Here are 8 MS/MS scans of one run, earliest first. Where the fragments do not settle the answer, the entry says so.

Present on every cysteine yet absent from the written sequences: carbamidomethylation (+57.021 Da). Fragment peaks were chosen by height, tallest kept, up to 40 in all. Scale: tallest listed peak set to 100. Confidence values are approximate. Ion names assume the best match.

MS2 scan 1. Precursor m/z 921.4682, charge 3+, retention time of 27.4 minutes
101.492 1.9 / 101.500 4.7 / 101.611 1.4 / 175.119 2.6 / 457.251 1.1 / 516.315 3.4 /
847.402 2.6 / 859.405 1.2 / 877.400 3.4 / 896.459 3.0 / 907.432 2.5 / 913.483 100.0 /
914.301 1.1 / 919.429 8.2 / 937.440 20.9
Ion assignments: none
Rank 1: no peptide assigned

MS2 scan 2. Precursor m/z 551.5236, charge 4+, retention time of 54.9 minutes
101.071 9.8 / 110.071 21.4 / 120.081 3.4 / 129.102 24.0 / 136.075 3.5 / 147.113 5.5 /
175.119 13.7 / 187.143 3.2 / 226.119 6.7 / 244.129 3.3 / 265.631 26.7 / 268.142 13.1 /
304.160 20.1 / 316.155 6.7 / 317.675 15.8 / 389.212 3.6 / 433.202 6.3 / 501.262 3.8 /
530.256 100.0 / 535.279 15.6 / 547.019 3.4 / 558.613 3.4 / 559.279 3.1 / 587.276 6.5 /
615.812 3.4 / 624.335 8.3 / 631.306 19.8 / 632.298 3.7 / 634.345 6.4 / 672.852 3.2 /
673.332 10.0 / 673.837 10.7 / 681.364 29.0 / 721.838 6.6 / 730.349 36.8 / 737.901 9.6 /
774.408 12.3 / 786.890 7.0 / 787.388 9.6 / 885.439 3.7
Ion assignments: y1 +R 175.119 | y2 +E 304.160 | y3 +E 433.202 | b15++ 885.439 | prec-NH3++++ 547.019 | imm Q 101.071
Rank 1: TQENEEIVEVKEDLLEER isolated at M+1
How sure: about even, 55%
Other candidates: none in contention

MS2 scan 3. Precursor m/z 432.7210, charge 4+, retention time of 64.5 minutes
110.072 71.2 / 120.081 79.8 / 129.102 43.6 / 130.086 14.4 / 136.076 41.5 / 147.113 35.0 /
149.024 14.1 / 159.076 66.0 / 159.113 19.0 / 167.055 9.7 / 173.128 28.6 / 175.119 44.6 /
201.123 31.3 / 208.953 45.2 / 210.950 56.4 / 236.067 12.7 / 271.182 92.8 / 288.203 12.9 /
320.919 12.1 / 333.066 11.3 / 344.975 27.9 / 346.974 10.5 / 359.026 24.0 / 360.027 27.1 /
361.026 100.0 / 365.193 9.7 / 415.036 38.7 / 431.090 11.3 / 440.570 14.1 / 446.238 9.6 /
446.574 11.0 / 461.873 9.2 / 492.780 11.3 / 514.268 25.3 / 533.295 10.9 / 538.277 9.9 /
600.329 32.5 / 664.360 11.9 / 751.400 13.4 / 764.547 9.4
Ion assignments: y1 +R 175.119 | y4++ +LRP 271.182 | y9++ 492.780 | y11++ +TN 600.329 | y12+++ +H 446.238 | y14+++ +GF 514.268 | a2 159.076 | imm H 110.072 | imm F 120.081 | y12+++ iso1 446.574
Rank 1: DAGFHTNGTGLDLRPR isolated at M+1
How sure: about even, 60%
Other candidates: none in contention

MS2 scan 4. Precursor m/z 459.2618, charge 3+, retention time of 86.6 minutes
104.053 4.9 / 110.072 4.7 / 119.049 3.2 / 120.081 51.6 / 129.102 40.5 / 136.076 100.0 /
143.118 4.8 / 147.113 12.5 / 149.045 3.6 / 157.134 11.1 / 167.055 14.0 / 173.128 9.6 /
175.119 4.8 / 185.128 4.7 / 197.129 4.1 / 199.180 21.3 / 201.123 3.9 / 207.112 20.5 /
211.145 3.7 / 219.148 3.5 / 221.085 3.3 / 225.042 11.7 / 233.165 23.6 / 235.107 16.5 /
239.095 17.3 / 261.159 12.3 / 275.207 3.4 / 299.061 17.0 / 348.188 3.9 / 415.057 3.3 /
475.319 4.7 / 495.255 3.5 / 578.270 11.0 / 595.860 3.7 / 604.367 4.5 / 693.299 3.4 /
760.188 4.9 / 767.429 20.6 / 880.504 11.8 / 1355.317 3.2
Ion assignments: y1 +K 147.113 | y2 +K 275.207 | y4 +SL 475.319 | y5 +E 604.367 | y6 +Y 767.429 | y7 +I 880.504 | b2 +YA 235.107 | b3 +L 348.188 | b4 +F 495.255 | y1-H2O 129.102 | a2 207.112 | int. AL-CO 157.134 | int. SL-CO 173.128 | int. AL 185.128 | int. SL 201.123 | int. LF-CO 233.165 | int. LF 261.159 | imm F 120.081 | imm Y 136.076
Rank 1: YALFIYESLKK isolated at M+1
How sure: almost certain, 99%
Other candidates: none in contention

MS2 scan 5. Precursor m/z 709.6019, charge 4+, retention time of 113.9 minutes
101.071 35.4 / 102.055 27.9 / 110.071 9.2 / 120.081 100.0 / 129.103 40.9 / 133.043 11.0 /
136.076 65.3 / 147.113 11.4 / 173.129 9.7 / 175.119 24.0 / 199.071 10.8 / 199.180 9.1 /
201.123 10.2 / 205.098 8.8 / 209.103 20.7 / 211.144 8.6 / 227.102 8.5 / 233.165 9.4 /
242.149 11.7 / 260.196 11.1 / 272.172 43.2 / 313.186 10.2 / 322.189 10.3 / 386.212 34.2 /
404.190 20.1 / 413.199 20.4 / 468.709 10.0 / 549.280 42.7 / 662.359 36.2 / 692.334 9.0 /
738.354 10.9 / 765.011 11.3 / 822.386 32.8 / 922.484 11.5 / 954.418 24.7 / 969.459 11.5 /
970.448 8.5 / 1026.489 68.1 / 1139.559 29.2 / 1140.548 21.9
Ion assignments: y1 +R 175.119 | y2 +P 272.172 | y3 +N 386.212 | y4 +Y 549.280 | y5 +L 662.359 | y6 +C 822.386 | y7 +F 969.459 | y8 +G 1026.489 | y9 +L 1139.559 | b2 +AH 209.103 | b3 +I 322.189 | b7 738.354 | b8++ +S 413.199 | b9 +E 954.418 | b14++ 692.334 | b8-H2O++ 404.190 | b9-H2O++ 468.709 | int. IS-CO 173.129 | int. IS 201.123 | int. GF 205.098 | int. LQ 242.149 | int. ALQ 313.186 | imm Q 101.071 | imm E 102.055 | imm H 110.071 | imm F 120.081 | imm C(cam) 133.043 | imm Y 136.076
Rank 1: AHISSQNSELSSAALQALGFCLYNPR isolated at M+1
How sure: almost certain, 98%
Other candidates: none in contention

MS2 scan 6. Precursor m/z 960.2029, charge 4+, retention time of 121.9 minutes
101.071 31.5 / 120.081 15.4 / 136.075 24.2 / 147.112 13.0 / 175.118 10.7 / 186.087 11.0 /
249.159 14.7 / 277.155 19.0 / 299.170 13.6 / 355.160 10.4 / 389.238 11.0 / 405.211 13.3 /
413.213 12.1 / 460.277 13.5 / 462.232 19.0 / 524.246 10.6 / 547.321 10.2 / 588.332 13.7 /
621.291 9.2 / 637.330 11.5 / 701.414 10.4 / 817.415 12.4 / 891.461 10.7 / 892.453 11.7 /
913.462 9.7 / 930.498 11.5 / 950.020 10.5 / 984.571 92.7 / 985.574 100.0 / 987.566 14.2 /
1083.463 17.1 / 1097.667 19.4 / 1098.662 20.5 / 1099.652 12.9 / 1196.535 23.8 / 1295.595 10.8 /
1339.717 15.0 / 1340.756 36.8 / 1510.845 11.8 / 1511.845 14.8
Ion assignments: y1 +R 175.118 | y8 1083.463 | y9 +I 1196.535 | y10 +V 1295.595 | b10++ 621.291 | imm Q 101.071 | imm F 120.081 | imm Y 136.075
Rank 1: LAQEPCYHEIITPEQFQLCALVINDECYQVR isolated at M+1
How sure: less likely, 35%
Other candidates: LAQEPCYHEIITPEQFQ[Deamidated]LCALVINDECYQVR [less likely, 10%]; LAQEPCYHEIITPEQ[Deamidated]FQLCALVINDECYQVR [less likely, 10%]

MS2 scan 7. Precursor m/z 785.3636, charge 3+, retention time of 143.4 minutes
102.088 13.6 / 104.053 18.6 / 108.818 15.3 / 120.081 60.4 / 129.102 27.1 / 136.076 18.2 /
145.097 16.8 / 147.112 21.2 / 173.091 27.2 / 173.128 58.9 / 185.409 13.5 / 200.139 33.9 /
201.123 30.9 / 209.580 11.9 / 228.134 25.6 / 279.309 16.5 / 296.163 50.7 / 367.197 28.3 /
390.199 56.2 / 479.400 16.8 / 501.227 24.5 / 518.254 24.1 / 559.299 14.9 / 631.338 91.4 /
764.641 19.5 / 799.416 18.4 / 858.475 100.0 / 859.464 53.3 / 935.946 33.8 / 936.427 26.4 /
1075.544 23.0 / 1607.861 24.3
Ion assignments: y1 +K 147.112 | y3 +NE 390.199 | y4 +Q 518.254 | y5 +L 631.338 | y7 +NI 858.475 | b2 +TA 173.091 | y1-H2O 129.102 | y4-NH3 501.227 | y16-H2O++ 935.946 | y16-NH3++ 936.427 | a2 145.097 | int. IN-CO 200.139 | int. IN 228.134 | imm M 104.053 | imm F 120.081
Rank 1: TAGFSPDCIMDDAINILQNEK isolated at M+2
How sure: more likely than not, 75%
Other candidates: TAGFSPDCIMDDAIN[Deamidated]ILQNEK isolated at M+1 [less likely, 15%]
Either deamidation, or the instrument picked a heavier isotope.

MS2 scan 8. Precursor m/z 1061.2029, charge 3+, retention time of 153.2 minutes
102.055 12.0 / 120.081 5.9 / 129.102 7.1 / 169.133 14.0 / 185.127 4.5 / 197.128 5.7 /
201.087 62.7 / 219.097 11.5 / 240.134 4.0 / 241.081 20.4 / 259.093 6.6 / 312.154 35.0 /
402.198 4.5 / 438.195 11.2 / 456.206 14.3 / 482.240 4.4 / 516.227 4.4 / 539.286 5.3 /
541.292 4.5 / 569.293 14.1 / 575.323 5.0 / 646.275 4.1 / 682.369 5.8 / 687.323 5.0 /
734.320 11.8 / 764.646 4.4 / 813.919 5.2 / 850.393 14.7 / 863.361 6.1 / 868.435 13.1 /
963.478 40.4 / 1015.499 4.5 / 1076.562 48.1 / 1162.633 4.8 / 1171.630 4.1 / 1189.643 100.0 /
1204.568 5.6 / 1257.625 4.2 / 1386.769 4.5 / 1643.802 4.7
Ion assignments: y2 +EA 219.097 | y6 734.320 | y7 +E 863.361 | b4 402.198 | b8 850.393 | b9 +L 963.478 | b9++ 482.240 | b10 +L 1076.562 | b11 +I 1189.643 | y2-H2O 201.087 | b11-H2O 1171.630 | b16-H2O++ 813.919 | int. PV-CO 169.133 | int. LA 185.127 | int. PV 197.128 | int. EE-H2O 241.081 | int. EE 259.093 | int. PVD 312.154 | int. PVDSG 456.206 | int. EKEE 516.227 | int. PVDSGI 569.293 | imm E 102.055 | imm F 120.081
Rank 1: KGTDGVEYLLIPVDSGILADFLEKEEEEA isolated at M+2
How sure: highly likely, 90%
Other candidates: none in contention

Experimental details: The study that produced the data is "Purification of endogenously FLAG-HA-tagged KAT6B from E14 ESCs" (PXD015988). The analysed material came from Mus musculus. The peptides result from digestion with trypsin. Recorded with HCD fragmentation (instrument: Orbitrap Fusion Lumos).